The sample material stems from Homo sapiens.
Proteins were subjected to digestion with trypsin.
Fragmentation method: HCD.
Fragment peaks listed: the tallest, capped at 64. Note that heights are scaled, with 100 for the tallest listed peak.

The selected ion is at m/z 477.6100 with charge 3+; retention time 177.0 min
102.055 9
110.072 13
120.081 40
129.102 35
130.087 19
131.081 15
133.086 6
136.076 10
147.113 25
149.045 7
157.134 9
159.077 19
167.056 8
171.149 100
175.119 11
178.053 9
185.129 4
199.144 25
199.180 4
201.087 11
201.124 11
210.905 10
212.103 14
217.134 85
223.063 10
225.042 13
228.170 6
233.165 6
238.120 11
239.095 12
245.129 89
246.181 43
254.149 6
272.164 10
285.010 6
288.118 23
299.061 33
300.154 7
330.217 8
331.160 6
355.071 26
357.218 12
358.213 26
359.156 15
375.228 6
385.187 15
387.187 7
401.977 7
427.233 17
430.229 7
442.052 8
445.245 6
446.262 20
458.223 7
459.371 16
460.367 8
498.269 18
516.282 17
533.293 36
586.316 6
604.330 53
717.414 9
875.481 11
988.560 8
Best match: VVPFISAIASAEVK [strong, 90%]
Modified residues: none
Formula: C67H111N15O19
Theoretical neutral mass: 1429.8181 Da
Taxon: Homo sapiens
Fragment matches:
y1	147.113
y2	246.181
y3	375.228
y4	446.262
y5	533.293
y6	604.330
y7	717.414
y9	875.481
y10	988.560
b2	199.144
y1-H2O	129.102
y1-NH3	130.087
y2-H2O	228.170
y6-H2O	586.316
a2	171.149
int(SAE)	288.118
int(AEV)	300.154
int(PFI)	358.213
int(ASAE)	359.156
int(SAEV)	387.187
int(PFIS)	445.245
int(PFISA)	516.282
immonium E	102.055
immonium F	120.081